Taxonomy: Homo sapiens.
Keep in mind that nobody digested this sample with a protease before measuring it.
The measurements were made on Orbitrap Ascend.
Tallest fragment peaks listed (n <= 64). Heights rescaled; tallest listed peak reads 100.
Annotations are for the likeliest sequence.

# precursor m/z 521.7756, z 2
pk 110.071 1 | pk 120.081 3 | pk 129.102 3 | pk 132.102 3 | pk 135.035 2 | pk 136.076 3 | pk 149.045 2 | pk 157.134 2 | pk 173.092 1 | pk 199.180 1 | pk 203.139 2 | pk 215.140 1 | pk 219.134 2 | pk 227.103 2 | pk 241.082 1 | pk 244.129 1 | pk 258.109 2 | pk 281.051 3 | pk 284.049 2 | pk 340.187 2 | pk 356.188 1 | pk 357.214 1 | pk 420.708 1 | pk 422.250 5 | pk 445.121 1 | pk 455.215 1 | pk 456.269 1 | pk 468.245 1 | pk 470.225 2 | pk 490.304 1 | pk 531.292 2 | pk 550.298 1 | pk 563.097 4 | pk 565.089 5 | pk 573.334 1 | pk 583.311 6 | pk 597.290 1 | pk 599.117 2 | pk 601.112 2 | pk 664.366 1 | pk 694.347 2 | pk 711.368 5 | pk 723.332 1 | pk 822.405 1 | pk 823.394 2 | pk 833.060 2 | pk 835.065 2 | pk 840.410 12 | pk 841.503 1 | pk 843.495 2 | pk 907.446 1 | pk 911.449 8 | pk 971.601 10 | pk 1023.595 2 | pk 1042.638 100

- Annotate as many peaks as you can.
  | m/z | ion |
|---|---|
| 132.102 | y1 +L |
| 203.139 | y2 +A |
| 244.129 | b2 +KD |
| 470.225 | b4 +PE |
| 583.311 | b5 +I |
| 711.368 | b6 +Q |
| 356.188 | b6²⁺ |
| 840.410 | b7 +E |
| 420.708 | b7²⁺ |
| 911.449 | b8 +A |
| 227.103 | b2-NH3 |
| 694.347 | b6-NH3 |
| 822.405 | b7-H2O |
| 340.187 | int. PEI |
| 455.215 | int. DPEI |
| 468.245 | int. PEIQ |
| 597.290 | int. PEIQE |

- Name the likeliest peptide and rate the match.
  KDPEIQEAL
Certainty: firm

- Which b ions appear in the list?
  b2, b4, b5, b6, b7 and b8.